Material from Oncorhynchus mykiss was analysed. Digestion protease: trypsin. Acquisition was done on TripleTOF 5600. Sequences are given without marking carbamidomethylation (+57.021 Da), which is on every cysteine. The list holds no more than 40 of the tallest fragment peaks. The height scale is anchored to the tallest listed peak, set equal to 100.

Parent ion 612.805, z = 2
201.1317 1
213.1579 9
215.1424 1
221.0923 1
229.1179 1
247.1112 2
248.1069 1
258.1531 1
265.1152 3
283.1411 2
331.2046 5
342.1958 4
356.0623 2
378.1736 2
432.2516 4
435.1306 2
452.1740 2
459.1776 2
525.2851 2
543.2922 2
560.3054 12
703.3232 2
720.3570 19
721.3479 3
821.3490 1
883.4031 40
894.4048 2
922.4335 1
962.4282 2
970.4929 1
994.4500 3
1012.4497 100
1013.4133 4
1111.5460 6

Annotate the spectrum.
y3 = 331.20; y4 = 432.25; y5 = 560.31; y6 = 720.36; y7 = 883.40; y8 = 1012.45; b2 = 213.16; b3 = 342.20; b7 = 894.40; y5-NH3 = 543.29; y6-NH3 = 703.32; y8-H2O = 994.45; internal VE = 229.12

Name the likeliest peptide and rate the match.
1. LVEYCQTGVR | 99%